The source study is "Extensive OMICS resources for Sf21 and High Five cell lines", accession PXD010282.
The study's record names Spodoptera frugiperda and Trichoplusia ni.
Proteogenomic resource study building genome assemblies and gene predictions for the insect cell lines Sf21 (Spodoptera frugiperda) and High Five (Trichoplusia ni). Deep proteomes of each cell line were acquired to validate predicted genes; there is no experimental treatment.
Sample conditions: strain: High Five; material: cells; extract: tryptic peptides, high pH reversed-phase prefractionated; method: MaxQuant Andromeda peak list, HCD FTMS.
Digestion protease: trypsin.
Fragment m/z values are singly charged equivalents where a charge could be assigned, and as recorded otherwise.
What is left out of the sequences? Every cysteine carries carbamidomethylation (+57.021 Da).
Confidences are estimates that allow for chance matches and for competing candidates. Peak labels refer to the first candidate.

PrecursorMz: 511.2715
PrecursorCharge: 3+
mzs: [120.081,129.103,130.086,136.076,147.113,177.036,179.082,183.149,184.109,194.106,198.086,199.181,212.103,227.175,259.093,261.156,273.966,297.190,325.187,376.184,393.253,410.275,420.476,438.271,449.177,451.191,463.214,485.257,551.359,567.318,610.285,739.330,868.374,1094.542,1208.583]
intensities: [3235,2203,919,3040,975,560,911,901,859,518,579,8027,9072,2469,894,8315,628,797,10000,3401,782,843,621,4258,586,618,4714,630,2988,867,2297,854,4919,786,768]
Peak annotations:
147.113	y1
261.156	y2
376.184	y3
463.214	y4
610.285	y5
739.330	y6
868.374	y7
1094.542	y9
1208.583	y10
227.175	b2
438.271	b4
551.359	b5
129.103	y1-H2O
130.086	y1-NH3
199.181	a2
410.275	a4
184.109	int(PN-CO)
212.103	int(PN)
259.093	int(EE)
325.187	int(IPN)
567.318	int(PNIIE)
120.081	F immonium
Peptide call: IIPNIIEEFSN(+0.98)NK
ID confidence: 95%
Calculated monoisotopic mass: 1530.7930 Da; Error: -0.2 ppm; Intensity explained: 87%; Source protein: CCA tRNA nucleotidyltransferase 1, mitochondrial-like (LOC113506729, A0A7E5WYV7); Protein's organism: Trichoplusia ni; Residues whose order the peaks leave open: none